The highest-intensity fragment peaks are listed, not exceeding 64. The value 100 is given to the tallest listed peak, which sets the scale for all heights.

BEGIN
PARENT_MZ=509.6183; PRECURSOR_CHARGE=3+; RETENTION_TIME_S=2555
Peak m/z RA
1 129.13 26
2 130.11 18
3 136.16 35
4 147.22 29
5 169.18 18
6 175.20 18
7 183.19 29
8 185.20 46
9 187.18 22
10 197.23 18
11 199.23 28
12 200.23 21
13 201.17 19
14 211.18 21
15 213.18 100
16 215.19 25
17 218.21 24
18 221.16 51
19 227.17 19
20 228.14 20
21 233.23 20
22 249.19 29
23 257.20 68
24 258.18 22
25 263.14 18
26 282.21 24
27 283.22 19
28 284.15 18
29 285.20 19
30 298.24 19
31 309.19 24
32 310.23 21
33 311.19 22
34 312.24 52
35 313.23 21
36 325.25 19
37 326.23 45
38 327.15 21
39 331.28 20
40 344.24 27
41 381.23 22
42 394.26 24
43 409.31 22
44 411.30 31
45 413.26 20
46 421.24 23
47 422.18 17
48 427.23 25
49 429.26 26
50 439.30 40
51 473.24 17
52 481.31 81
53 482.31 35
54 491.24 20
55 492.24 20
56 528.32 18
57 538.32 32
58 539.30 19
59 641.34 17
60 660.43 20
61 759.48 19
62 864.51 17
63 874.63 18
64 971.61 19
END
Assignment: QAGSIVPDVDTLIAK (very high, 99%)
Formula: C67H115N17O23 | Theoretical neutral mass: 1525.8352 Da | Matched intensity: 25% | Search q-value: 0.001 | Source protein: Electron transfer flavoprotein subunit beta (410308, A0A7M7R479) | Residues: 232-246 | Organism: Apis mellifera | Neutral mass: 1525.833 Da | Stretches of unproven order: Q1-G3, I5-V6, D10-L12
Ions assigned:
* 147.22 = y1
* 218.21 = y2
* 331.28 = y3
* 660.43 = y6
* 759.48 = y7
* 874.63 = y8
* 971.61 = y9
* 257.20 = b3
* 344.24 = b4
* 183.19 = b2-NH3
* 326.23 = b4-H2O
* 439.30 = b5-H2O
* 538.32 = b6-H2O
* 129.13 = y1-H2O or b3++
* 528.32 = y5-NH3 or a6

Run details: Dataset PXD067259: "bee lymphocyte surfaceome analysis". Organism(s): Apis mellifera. Peptides were generated by digestion with trypsin. Acquired on Orbitrap Exploris 240 with HCD. Expect fragment mass errors of up to 0.5 m/z.